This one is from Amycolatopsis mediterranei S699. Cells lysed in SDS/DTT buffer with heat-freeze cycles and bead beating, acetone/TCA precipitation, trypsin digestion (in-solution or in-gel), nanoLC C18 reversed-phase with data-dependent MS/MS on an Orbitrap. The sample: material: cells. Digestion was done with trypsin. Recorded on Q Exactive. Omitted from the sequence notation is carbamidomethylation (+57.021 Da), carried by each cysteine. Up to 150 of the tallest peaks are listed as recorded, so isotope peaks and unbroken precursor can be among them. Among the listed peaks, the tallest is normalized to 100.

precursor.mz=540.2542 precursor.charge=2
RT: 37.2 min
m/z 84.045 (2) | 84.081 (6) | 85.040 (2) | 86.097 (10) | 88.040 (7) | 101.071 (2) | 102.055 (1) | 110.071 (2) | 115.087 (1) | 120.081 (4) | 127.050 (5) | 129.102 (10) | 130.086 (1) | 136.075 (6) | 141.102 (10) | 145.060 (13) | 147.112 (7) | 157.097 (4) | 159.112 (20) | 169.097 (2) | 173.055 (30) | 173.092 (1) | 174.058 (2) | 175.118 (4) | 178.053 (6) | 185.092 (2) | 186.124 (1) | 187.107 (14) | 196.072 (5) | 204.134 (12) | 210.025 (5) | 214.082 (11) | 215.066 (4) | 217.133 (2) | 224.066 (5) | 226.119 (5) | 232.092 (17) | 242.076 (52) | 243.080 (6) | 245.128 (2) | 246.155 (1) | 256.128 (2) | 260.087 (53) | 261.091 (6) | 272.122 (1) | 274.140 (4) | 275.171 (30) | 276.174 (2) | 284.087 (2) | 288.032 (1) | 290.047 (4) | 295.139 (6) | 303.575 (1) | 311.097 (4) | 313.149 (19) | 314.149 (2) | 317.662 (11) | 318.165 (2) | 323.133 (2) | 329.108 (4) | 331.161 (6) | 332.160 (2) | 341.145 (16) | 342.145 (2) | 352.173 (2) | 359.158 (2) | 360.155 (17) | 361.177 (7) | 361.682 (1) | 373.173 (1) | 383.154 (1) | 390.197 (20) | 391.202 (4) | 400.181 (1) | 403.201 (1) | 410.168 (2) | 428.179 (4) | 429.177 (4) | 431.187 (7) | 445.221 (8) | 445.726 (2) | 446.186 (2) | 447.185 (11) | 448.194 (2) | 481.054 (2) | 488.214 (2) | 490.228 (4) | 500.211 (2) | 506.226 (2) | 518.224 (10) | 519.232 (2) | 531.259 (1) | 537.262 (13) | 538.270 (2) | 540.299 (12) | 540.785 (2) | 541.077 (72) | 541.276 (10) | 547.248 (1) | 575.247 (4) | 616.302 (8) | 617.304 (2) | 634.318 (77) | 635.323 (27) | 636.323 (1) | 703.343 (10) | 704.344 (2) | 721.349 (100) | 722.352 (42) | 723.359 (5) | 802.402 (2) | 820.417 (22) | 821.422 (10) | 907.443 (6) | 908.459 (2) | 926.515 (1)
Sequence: DGSVSPFDAGK
Reliability: near certain, 99%
Bond coverage: 9 of 10 | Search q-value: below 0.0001 | Source protein: Ribonucleoside-diphosphate reductase (RAM_14635, A0A9R0U8C9) | Residues: 24-34 | Observed mass: 1078.494 Da | Residues the ladder does not order: D1-G2
What each peak is: {"147.112": "y_1", "204.134": "y_2", "275.171": "y_3", "390.197": "y_4", "537.262": "y_5", "634.318": "y_6", "317.662": "y_6++", "721.349": "y_7", "361.177": "y_7++", "820.417": "y_8", "907.443": "y_9", "173.055": "b_2", "260.087": "b_3", "359.158": "b_4", "446.186": "b_5", "129.102": "y_1-H2O", "130.086": "y_1-NH3", "186.124": "y_2-H2O", "187.107": "y_2-NH3", "373.173": "y_4-NH3", "616.302": "y_6-H2O", "703.343": "y_7-H2O", "352.173": "y_7-H2O++", "802.402": "y_8-H2O", "445.221": "y_9-H2O++", "242.076": "b_3-H2O", "341.145": "b_4-H2O", "428.179": "b_5-H2O", "88.040": "a_1", "145.060": "a_2", "232.092": "a_3", "331.161": "a_4", "157.097": "int(SP-CO)", "185.092": "int(SP)", "217.133": "int(PF-CO)", "245.128": "int(PF)", "256.128": "int(SVS-H2O)", "274.140": "int(SVS)", "314.149": "int(SPF-H2O)", "332.160": "int(SPF)", "360.155": "int(PFD)", "447.185": "int(SPFD)", "488.214": "int(PFDAG)", "84.081": "imm(K-NH3)", "120.081": "imm(F)", "174.058": "b_2 13C", "243.080": "b_3-H2O 13C", "261.091": "b_3 13C", "276.174": "y_3 13C", "318.165": "y_6++ 13C", "342.145": "b_4-H2O 13C", "361.682": "y_7++ 13C", "391.202": "y_4 13C", "445.726": "y_9-H2O++ 13C", "538.270": "y_5 13C", "617.304": "y_6-H2O 13C", "635.323": "y_6 13C", "636.323": "y_6 13C2", "704.344": "y_7-H2O 13C", "722.352": "y_7 13C", "723.359": "y_7 13C2", "821.422": "y_8 13C"}